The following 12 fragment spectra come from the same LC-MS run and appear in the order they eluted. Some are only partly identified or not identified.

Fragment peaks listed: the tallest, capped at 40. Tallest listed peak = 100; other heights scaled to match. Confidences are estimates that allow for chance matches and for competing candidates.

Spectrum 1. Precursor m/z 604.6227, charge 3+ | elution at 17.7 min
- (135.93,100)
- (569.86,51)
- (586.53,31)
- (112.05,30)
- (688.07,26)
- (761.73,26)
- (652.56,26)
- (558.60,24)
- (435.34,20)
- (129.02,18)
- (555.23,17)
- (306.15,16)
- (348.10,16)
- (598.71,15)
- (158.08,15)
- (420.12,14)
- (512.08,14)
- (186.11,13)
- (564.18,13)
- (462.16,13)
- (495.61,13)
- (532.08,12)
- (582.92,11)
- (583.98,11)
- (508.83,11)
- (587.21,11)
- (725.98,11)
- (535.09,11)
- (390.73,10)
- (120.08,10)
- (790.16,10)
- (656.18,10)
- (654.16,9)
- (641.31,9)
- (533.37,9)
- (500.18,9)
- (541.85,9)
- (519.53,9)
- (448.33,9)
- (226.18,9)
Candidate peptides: unknown

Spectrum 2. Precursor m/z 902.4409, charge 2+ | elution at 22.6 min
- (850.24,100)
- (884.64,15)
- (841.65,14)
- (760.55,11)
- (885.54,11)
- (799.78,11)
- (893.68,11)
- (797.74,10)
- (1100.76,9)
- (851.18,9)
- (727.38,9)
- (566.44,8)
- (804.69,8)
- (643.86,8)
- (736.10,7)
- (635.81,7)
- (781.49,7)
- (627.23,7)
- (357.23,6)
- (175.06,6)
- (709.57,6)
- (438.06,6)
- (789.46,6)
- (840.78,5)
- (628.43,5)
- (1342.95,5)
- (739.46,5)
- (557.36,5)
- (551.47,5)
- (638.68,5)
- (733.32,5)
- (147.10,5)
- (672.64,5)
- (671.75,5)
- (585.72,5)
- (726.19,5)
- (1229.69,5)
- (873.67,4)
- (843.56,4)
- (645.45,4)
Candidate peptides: not identified

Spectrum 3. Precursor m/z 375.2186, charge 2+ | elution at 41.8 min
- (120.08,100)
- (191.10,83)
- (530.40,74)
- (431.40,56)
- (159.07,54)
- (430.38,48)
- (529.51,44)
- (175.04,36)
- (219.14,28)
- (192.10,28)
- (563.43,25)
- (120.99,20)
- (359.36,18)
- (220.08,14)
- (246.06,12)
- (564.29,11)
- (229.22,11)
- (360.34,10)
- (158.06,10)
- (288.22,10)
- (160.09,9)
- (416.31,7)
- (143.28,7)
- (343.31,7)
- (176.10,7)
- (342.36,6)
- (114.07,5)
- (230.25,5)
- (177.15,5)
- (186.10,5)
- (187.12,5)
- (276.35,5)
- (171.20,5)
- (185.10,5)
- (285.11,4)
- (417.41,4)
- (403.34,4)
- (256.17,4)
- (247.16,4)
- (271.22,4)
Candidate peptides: no confident match

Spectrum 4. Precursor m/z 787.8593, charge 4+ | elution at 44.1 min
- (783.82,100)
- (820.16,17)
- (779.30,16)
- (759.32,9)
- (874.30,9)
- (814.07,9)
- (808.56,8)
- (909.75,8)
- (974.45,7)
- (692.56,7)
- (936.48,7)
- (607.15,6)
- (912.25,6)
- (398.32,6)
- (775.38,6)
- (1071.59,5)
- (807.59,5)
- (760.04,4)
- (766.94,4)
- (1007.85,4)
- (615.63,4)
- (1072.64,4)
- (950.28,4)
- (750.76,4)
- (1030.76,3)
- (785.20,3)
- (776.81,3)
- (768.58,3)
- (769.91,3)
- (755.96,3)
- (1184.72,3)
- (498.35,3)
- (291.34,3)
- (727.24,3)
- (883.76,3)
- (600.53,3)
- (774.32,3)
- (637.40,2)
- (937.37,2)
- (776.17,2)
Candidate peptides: unidentified

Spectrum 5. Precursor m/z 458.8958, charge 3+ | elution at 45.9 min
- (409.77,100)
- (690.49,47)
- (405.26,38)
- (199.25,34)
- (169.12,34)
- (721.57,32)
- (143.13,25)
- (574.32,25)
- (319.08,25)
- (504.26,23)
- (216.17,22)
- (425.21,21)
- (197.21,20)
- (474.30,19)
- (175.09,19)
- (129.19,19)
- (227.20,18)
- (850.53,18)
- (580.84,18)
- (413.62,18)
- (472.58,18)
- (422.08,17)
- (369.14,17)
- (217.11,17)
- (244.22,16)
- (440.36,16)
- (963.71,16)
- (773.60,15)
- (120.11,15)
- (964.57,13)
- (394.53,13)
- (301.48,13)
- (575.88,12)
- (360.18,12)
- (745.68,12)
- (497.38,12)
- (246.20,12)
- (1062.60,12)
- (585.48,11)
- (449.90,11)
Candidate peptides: unknown

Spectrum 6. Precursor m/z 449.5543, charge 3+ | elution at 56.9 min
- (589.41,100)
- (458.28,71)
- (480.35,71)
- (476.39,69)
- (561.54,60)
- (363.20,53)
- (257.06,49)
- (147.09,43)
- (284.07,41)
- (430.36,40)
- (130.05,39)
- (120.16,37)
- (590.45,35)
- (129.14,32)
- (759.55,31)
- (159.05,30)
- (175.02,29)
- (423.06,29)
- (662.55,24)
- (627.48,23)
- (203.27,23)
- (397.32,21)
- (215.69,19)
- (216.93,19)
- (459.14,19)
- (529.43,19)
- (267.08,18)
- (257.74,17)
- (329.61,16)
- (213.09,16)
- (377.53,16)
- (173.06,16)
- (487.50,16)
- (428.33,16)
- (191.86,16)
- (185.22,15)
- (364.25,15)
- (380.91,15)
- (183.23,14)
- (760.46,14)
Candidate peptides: unidentified

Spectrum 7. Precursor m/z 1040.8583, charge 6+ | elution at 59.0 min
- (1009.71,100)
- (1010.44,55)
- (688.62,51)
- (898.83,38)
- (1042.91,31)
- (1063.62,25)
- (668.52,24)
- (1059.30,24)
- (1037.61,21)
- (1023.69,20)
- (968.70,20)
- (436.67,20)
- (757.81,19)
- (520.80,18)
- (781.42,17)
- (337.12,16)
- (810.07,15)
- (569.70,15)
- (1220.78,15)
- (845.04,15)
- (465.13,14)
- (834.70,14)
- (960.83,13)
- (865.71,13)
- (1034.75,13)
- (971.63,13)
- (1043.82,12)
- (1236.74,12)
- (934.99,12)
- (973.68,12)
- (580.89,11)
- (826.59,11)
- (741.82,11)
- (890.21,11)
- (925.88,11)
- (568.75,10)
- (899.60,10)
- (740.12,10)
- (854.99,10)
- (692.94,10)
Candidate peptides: unidentified

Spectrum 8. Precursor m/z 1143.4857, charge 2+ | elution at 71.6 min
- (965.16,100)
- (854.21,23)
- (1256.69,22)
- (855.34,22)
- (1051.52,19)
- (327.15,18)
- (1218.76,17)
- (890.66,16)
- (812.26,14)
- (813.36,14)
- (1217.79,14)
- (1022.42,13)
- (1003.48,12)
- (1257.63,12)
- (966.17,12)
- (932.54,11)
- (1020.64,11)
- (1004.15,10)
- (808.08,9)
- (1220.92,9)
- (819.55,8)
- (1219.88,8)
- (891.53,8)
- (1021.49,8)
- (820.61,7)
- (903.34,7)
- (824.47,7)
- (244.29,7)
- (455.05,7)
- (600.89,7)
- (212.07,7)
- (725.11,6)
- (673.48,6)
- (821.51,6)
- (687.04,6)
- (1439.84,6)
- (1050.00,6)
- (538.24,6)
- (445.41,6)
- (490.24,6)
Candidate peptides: no confident match

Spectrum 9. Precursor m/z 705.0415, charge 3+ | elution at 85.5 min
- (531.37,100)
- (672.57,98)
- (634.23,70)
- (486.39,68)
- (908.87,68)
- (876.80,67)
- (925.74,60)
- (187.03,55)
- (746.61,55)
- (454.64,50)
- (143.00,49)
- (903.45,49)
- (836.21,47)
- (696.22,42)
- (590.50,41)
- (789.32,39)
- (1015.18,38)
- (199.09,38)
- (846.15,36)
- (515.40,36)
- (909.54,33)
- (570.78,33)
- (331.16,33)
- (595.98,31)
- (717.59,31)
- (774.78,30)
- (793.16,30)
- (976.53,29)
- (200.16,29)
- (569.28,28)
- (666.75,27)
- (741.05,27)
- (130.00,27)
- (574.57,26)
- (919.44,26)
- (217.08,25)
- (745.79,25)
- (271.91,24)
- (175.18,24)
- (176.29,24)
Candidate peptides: no confident match

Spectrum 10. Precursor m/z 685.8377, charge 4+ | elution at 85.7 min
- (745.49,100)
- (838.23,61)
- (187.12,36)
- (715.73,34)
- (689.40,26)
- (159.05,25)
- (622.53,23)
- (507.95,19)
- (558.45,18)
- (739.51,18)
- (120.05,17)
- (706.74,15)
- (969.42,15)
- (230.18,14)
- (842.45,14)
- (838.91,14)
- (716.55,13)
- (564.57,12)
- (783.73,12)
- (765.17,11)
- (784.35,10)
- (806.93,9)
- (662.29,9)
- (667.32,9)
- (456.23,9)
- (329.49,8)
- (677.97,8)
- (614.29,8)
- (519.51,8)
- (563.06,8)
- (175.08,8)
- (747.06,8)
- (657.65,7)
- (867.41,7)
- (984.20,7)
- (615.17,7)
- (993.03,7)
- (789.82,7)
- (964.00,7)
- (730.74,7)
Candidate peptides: unassigned

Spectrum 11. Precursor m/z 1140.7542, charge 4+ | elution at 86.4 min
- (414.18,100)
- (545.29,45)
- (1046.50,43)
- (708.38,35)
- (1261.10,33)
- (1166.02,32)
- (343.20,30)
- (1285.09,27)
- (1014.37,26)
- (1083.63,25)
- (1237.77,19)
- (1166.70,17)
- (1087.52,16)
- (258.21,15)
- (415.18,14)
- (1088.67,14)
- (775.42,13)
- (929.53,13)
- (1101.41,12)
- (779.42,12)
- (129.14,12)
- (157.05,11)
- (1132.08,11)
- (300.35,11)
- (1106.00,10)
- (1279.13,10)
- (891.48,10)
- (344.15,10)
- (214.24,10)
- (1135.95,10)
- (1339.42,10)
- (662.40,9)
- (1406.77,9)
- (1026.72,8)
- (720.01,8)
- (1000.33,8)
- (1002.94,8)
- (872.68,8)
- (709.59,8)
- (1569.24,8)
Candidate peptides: not identified

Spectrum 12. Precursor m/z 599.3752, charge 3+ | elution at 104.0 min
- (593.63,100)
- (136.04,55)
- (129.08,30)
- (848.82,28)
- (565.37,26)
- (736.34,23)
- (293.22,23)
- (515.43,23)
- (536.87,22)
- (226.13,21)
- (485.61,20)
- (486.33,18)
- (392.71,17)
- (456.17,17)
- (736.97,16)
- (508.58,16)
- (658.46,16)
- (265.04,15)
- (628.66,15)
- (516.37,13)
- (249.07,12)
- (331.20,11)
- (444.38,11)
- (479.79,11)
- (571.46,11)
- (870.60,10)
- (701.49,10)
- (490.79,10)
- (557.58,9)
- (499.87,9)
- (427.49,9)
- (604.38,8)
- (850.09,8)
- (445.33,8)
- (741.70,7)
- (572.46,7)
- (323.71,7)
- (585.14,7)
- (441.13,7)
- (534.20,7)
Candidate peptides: none found

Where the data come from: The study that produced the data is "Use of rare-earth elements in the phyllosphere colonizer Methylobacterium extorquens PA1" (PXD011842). The sample is from Methylorubrum extorquens PA1. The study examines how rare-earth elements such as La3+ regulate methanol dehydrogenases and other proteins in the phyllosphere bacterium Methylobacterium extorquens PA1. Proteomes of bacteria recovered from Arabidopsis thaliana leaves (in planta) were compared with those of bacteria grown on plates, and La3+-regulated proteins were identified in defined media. Sample conditions: strain: PA1; material: bacterial cells. The protease used was trypsin. MS/MS on Orbitrap Fusion, fragmentation by HCD. Fragment masses are of low resolution, good to about 0.5 m/z.